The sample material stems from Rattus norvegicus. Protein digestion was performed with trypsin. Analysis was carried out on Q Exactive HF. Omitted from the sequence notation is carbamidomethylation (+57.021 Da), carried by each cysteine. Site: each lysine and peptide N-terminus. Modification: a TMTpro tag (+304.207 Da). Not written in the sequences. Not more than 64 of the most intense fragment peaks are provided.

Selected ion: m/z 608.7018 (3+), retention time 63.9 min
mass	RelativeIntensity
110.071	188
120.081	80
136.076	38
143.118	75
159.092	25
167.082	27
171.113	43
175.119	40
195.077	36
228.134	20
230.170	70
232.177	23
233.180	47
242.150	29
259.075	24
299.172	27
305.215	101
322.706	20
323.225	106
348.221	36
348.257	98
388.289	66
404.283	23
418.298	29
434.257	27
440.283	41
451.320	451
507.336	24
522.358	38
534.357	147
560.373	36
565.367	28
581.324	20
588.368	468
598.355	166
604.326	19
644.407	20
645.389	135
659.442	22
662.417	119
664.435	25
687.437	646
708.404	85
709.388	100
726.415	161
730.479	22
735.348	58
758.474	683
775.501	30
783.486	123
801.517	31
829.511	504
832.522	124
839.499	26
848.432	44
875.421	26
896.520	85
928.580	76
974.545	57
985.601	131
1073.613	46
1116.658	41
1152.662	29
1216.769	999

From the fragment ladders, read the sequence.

Precursor m/z 608.7018, charge 3+, neutral mass 1823.084 Da.

Stepping through the y ions from the C-terminus, beginning from water plus a proton (19.018):
y1 451.320: +432.302 = K(+304.21)
y2 598.355: +147.035 = M(+15.99)
y3 726.415: +128.060 = Q
y4 839.499: +113.084 = L/I
y5 896.520: +57.021 = G
Taking the last y ion from MH+ leaves 927.57 = an unread stretch

Starting from a proton (1.007), the b series reads from the N-terminus:
b 588.368: +587.361 = an unread stretch
b 687.437: +99.069 = V
b 758.474: +71.037 = A
b 829.511: +71.037 = A
b 928.580: +99.069 = V
b 985.601: +57.021 = G

From these steps alone: <gap 587.361>VAAVGLQM(ox)K. Each L may be isoleucine.

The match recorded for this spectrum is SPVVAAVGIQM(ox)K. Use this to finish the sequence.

The gap of 587.361 is (tmtpro)-SPV, calculated 587.360.
Calculated mass 1823.084 Da; observed 1823.084 Da.

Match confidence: high, 99%
Ions assigned: 758.474 = b5 | 687.437 = b4 | 829.511 = b6 | 588.368 = b3 | 451.320 = y1 | 598.355 = y2 | 726.415 = y3 | 534.357 = y2-CH4SO | 985.601 = b8 | 832.522 = y5-CH4SO | 662.417 = y3-CH4SO | 305.215 = cleaved tag | 709.388 = y3-NH3 | 708.404 = y3-H2O | 896.520 = y5 | 928.580 = b7 | 143.118 = VA-CO internal | 171.113 = VA internal | 560.373 = a3 | 801.517 = a6 | 775.501 = y4-CH4SO | 242.150 = IQ internal | 299.172 = GIQ internal | 839.499 = y4 | 730.479 = a5 | 659.442 = a4 | 228.134 = AVG internal | 581.324 = y2-NH3